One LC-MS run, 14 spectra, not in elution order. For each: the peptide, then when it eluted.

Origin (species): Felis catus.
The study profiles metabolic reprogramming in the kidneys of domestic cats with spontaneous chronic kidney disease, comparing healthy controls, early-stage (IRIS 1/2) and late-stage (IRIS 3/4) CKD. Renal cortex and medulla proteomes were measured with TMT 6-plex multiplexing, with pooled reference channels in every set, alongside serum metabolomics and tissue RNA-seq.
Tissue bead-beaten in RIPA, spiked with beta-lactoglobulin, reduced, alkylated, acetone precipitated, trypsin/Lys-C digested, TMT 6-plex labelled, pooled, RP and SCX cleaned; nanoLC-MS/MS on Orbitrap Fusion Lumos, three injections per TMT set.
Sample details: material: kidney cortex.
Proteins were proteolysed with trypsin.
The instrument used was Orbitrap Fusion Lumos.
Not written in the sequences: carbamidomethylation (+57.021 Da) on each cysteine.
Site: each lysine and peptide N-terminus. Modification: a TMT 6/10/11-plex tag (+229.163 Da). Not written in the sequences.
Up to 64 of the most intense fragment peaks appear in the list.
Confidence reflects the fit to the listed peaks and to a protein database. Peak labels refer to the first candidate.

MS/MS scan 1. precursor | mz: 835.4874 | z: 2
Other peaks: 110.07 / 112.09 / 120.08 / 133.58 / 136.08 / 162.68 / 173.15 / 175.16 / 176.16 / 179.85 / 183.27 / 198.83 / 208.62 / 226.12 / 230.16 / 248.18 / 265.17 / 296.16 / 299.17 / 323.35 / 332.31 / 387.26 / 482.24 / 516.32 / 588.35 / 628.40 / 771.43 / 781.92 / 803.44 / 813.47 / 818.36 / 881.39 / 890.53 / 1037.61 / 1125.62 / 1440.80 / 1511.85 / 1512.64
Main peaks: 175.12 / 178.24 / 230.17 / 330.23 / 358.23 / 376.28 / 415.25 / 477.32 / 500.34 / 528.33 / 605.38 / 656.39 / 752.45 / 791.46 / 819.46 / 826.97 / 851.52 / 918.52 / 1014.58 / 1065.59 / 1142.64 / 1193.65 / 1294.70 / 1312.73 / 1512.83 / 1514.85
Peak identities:
120.08	imm F
136.08	imm Y
230.17	cleaved tag
299.17	internal GIQ
330.23	a1
358.23	b1
376.28	y1
387.26	a2
415.25	b2
477.32	y2
500.34	a3
528.33	b3
588.35	y3-NH3
605.38	y3
628.40	a4
656.39	b4
752.45	y4
791.46	a5
819.46	b5
826.97	prec-NH3++
851.52	y5
890.53	a6
918.52	b6
1014.58	y6
1065.59	b7
1125.62	y7-NH3
1142.64	y7
1193.65	b8
1294.70	b9
1312.73	y9
Top hit: QGIQYVFQTK, 99%
tR = 108.1 min

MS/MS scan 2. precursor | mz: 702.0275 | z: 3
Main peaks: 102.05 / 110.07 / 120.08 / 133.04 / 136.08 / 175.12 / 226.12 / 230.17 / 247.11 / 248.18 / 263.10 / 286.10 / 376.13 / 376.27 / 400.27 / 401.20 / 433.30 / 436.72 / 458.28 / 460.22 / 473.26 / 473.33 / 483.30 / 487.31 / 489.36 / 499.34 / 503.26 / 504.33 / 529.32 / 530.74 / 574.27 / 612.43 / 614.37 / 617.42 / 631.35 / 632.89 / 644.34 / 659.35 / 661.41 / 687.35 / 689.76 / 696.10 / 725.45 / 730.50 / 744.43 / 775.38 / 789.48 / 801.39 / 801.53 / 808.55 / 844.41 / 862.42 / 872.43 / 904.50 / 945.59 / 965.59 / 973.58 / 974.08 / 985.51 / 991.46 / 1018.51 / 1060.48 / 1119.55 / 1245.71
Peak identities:
133.04	imm C(cam)
175.12	y1
230.17	cleaved tag
376.13	internal TNC
460.22	b2
574.27	b3
631.35	y5
659.35	a4
687.35	b4
744.43	y6
801.39	b5
872.43	b6
985.51	b7
1018.51	y8
1119.55	y9
Top hit: DDNINALTNCITQLNR, 99%
tR = 131.8 min

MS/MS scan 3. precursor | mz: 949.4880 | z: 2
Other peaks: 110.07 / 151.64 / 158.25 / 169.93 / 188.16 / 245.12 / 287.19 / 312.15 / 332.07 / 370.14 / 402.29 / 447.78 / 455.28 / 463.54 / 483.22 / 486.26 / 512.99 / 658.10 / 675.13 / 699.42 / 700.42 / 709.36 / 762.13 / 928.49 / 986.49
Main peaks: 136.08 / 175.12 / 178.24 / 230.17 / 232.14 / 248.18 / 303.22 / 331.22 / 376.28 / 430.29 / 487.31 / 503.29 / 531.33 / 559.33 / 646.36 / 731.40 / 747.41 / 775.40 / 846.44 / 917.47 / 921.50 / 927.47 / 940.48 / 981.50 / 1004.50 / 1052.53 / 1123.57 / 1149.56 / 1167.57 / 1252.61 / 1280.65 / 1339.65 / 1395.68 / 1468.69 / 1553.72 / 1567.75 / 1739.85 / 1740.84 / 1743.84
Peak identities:
136.08	imm Y
175.12	y1
230.17	cleaved tag
245.12	y2-NH3
303.22	a1
331.22	b1
402.29	a2
430.29	b2
486.26	y4-NH3
503.29	y4
531.33	a3
559.33	b3
646.36	b4
731.40	y6
747.41	a5
775.40	b5
846.44	b6
917.47	b7
940.48	prec-H2O++
981.50	y8
986.49	b8-H2O
1004.50	b8
1052.53	y9
1123.57	y10
1149.56	b9-H2O
1167.57	b9
1252.61	y11
1280.65	b10
1339.65	y12
1395.68	b11
1468.69	y13
1567.75	y14
Top hit: TVESEAASYLDQISR, 99%
tR = 131.0 min

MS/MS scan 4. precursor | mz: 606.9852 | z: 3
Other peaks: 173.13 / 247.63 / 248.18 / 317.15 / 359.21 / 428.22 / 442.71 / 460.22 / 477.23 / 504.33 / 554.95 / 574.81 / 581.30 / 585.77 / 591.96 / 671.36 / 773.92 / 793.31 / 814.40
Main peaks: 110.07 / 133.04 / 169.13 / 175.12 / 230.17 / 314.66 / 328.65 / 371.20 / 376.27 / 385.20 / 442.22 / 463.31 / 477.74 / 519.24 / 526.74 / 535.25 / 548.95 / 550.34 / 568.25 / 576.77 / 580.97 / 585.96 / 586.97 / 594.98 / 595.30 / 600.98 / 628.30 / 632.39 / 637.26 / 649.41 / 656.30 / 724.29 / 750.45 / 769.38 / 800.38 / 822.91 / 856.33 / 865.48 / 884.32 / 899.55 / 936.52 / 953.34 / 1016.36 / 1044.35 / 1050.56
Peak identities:
110.07	imm H
133.04	imm C(cam)
230.17	cleaved tag
328.65	b3++
359.21	b1
376.27	y1
385.20	b4++
442.22	b5++
463.31	y2
477.74	b6++
519.24	b2
526.74	b7-NH3++
535.25	b7++
550.34	y3
576.77	b8-H2O++
585.77	b8++
600.98	prec-H2O+++
628.30	a3
649.41	y4
656.30	b3
750.45	y5
769.38	b4
865.48	y6
936.52	y7
1050.56	y8
Top hit: ECHLNADTVSSK, 99%
tR = 26.5 min

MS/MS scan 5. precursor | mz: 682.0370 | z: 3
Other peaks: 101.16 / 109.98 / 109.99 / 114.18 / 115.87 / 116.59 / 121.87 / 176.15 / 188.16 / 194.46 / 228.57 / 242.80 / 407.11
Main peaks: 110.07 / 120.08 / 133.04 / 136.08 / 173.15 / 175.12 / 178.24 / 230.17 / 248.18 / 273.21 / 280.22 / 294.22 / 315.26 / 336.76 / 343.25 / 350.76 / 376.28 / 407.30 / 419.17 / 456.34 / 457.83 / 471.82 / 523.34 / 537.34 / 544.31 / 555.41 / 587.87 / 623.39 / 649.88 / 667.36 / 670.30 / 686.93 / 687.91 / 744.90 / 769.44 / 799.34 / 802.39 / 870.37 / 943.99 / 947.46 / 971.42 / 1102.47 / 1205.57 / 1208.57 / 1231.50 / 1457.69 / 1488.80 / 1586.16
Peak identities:
133.04	imm C(cam)
136.08	imm Y
175.12	y1
230.17	cleaved tag
294.22	b1++
350.76	b2++
407.30	b3++
419.17	y3-NH3
471.82	b4++
537.34	b5++
587.87	b6++
623.39	b7++
670.30	y5
687.91	b8++
769.44	b9++
799.34	y6
870.37	y7
971.42	y8
1102.47	y9
1231.50	y10
1457.69	y12
Top hit: KLIEMTAEYACTR, 99%
tR = 104.4 min

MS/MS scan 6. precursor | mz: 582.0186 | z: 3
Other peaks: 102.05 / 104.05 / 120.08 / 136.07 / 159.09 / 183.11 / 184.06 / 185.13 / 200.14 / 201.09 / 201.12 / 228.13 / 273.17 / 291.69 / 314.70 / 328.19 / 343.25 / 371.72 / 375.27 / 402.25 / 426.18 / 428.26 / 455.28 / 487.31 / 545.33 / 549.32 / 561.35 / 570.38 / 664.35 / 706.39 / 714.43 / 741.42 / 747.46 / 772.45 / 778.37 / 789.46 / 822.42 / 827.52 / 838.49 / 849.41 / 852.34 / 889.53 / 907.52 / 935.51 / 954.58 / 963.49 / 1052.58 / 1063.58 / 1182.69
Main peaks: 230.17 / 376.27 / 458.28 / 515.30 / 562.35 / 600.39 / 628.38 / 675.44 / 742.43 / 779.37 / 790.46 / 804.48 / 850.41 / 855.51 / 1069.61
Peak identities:
159.09	imm W
200.14	internal LN-CO
228.13	internal LN
230.17	cleaved tag
273.17	y2-NH3++
328.19	internal LVD
343.25	b1
376.27	y1
458.28	b2
487.31	a3
515.30	b3
545.33	y2-NH3
562.35	y2
600.39	a4
628.38	b4
675.44	y3
714.43	a5
742.43	b5
772.45	y4-H2O
790.46	y4
827.52	a6
838.49	b6-NH3
855.51	b6
889.53	y5
954.58	b7
1052.58	b8-NH3
1069.61	b8
1182.69	b9
Top hit: LDGLNLVDIWK, 99%
tR = 156.7 min

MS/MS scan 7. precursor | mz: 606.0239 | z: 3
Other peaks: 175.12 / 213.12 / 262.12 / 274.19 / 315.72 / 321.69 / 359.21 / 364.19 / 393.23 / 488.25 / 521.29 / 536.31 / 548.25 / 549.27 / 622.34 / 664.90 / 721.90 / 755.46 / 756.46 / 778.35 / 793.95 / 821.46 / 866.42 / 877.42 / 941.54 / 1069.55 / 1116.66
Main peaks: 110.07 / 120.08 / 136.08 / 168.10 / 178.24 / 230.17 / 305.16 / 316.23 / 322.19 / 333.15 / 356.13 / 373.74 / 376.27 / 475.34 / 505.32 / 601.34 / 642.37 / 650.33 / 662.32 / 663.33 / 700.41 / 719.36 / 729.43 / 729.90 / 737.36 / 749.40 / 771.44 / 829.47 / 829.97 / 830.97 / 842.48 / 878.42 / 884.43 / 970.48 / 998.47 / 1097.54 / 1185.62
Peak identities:
230.17	cleaved tag
316.23	y3++
359.21	b1
373.74	y4++
376.27	y1
488.25	b2
601.34	b3
664.90	y10++
700.41	b4
729.43	y11++
771.44	b5
842.48	b6
941.54	b7
1116.66	y8
1185.62	b9
Top hit: EELVAAVEDVRK, 99%
tR = 104.7 min

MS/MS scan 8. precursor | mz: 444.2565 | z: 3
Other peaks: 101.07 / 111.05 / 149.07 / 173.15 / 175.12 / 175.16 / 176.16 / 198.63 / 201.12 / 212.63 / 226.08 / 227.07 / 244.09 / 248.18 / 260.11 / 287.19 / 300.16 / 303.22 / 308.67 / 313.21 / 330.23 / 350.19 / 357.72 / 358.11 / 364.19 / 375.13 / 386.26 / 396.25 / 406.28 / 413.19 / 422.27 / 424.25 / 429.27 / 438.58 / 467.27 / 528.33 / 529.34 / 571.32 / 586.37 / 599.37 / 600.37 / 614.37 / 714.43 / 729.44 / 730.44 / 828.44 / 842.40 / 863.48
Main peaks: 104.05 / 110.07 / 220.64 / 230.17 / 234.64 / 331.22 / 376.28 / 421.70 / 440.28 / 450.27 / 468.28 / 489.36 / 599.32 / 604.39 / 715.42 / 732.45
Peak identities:
101.07	imm Q
104.05	imm M
110.07	imm H
230.17	cleaved tag
234.64	b2++
244.09	internal QD
260.11	internal MQ
300.16	b3++
303.22	a1
331.22	b1
357.72	y4-H2O++
364.19	b4++
375.13	internal MQD
376.28	y1
413.19	b5-NH3++
421.70	b5++
438.58	prec-NH3+++
440.28	a2
450.27	b2-H2O
468.28	b2
489.36	y2
571.32	a3
586.37	y3-H2O
599.32	b3
604.39	y3
714.43	y4-H2O
715.42	y4-NH3
732.45	y4
842.40	b5
863.48	y5
Top hit: THMQDLK, 99%
tR = 26.2 min

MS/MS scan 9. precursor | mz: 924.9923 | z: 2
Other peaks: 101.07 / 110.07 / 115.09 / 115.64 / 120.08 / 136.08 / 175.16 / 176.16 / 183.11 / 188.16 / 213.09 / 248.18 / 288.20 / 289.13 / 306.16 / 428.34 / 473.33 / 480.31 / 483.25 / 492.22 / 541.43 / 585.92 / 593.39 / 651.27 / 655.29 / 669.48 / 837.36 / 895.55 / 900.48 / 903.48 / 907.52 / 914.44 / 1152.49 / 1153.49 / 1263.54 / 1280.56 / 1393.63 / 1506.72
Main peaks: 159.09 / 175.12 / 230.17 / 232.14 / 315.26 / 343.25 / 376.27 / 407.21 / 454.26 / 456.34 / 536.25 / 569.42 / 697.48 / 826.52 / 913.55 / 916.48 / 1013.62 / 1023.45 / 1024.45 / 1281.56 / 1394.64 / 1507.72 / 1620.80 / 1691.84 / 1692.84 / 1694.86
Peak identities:
101.07	imm Q
159.09	imm W
175.12	y1
230.17	cleaved tag
289.13	y2-NH3
306.16	y2
315.26	a1
343.25	b1
407.21	y3
428.34	a2
456.34	b2
536.25	y4
541.43	a3
569.42	b3
651.27	y5
669.48	a4
697.48	b4
826.52	b5
837.36	y6
895.55	b6-H2O
913.55	b6
916.48	prec-NH3++
1023.45	y8
1024.45	y8 iso1
1152.49	y9
1263.54	y10-NH3
1280.56	y10
1393.63	y11
1506.72	y12
Top hit: LLIQESVWDETMR, 99%
tR = 145.8 min

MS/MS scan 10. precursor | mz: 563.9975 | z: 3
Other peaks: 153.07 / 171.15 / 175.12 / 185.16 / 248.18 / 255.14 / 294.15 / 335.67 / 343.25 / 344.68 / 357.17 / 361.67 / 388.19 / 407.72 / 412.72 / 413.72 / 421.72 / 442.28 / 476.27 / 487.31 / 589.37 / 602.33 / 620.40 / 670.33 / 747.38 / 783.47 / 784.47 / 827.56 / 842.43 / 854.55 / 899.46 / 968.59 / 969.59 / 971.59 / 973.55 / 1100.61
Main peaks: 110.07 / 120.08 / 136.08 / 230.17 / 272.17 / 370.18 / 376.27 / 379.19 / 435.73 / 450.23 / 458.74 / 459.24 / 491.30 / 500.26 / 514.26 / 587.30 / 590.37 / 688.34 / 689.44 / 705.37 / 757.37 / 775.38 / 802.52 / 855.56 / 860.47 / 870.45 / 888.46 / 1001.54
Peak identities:
230.17	cleaved tag
376.27	y1
459.24	b3
491.30	y2
587.30	b4
590.37	y3
670.33	b5-H2O
688.34	b5
689.44	y4
747.38	a6
757.37	b6-H2O
775.38	b6
802.52	y5
860.47	a7
870.45	b7-H2O
888.46	b7
973.55	a8
1001.54	b8
1100.61	b9
Top hit: GGDQTSLLVVDK, 99%
tR = 99.2 min

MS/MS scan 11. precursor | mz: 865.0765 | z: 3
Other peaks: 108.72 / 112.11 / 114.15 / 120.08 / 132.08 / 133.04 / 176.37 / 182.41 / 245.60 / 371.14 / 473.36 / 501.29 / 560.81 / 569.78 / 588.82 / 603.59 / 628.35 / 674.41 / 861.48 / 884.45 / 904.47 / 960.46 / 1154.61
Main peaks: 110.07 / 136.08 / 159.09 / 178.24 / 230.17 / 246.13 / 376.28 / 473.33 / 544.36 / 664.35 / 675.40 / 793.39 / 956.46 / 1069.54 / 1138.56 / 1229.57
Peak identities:
133.04	imm C(cam)
136.08	imm Y
159.09	imm W
230.17	cleaved tag
376.28	y1
473.33	y2
501.29	b3
544.36	y3
664.35	b4
675.40	y4
793.39	b5
861.48	y5
956.46	b6
1069.54	b7
1229.57	b8
Top hit: DVGYEYLCIDDCWMAPK, 99%
tR = 149.7 min

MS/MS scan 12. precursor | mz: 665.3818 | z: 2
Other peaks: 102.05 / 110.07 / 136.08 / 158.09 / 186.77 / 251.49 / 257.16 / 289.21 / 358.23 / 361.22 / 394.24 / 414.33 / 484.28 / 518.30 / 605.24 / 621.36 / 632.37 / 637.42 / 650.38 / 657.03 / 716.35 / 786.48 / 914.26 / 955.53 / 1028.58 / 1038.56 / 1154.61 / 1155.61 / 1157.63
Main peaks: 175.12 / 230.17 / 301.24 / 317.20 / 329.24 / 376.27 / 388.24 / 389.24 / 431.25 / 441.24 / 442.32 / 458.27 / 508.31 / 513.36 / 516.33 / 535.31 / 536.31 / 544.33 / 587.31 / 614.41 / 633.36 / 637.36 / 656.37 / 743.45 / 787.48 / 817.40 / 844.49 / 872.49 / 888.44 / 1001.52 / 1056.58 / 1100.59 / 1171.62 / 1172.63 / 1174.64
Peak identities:
102.05	imm E
158.09	y1-NH3
175.12	y1
230.17	cleaved tag
257.16	y2-NH3
301.24	a1
329.24	b1
361.22	y3
414.33	a2
441.24	y4-NH3
442.32	b2
458.27	y4
513.36	b3
587.31	y5
614.41	b4
656.37	prec-H2O++
716.35	y6
743.45	b5
817.40	y7
844.49	a6
872.49	b6
888.44	y8
1001.52	y9
1028.58	a8
1038.56	b8-H2O
1056.58	b8
Top hit: VLATEEPSVR, 99%
tR = 45.8 min

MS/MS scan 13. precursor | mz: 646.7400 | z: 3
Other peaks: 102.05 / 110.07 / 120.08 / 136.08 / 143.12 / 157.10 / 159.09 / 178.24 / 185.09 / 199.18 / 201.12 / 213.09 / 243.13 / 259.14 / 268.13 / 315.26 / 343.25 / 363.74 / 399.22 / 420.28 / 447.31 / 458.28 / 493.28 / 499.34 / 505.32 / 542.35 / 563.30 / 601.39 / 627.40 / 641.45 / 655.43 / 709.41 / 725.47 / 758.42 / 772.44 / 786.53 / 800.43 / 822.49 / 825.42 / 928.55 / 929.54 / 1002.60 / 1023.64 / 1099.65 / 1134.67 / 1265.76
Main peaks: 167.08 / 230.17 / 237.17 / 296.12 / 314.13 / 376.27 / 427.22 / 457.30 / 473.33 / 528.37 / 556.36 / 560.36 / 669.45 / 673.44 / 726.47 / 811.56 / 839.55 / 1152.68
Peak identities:
102.05	imm E
157.10	internal PS-CO
167.08	internal PS-H2O
185.09	internal PS
201.12	internal IS
230.17	cleaved tag
237.17	y2++
243.13	internal EI
296.12	internal PSE-H2O
314.13	internal PSE
315.26	a1
343.25	b1
376.27	y1
427.22	internal IPSE
457.30	b2
473.33	y2
528.37	a3
542.35	y3-H2O
556.36	b3
560.36	y3
641.45	a4
655.43	y4-H2O
669.45	b4
673.44	y4
726.47	b5
786.53	y5
811.56	a6
839.55	b6
1002.60	y7
1023.64	b8
1099.65	y8
1134.67	b9-H2O
1152.68	b9
1265.76	b10
Top hit: LNVIGIPSEIISPK, 99%
tR = 148.9 min

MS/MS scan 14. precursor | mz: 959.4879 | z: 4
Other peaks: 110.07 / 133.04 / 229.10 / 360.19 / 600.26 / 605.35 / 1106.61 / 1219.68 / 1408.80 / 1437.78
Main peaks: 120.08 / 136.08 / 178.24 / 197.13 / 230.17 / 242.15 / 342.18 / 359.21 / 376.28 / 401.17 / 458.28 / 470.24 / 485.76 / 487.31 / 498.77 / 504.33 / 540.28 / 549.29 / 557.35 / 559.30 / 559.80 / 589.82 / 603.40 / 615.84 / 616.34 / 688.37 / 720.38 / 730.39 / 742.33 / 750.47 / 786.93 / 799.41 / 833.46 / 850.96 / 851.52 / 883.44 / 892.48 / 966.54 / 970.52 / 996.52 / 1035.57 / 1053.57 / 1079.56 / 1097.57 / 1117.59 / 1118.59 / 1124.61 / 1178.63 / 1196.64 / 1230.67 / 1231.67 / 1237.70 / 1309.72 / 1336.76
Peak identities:
120.08	imm F
133.04	imm C(cam)
136.08	imm Y
230.17	cleaved tag
242.15	internal LQ
359.21	b1
376.28	y1
401.17	internal PTSD
458.28	b2
487.31	y2-NH3
504.33	y2
603.40	y3
605.35	b3
720.38	b4
750.47	y4
851.52	y5
883.44	b5
966.54	y6
996.52	b6
1035.57	y7-H2O
1053.57	y7
1079.56	b7-H2O
1097.57	b7
1106.61	y8-H2O
1124.61	y8
1178.63	b8-H2O
1196.64	b8
1219.68	y9-H2O
1237.70	y9
1309.72	b9
1336.76	y10
1437.78	b10
Top hit: EVFDYLTVLQCCPTSDGAAAAVLASDTFVQK, 99%
tR = 167.0 min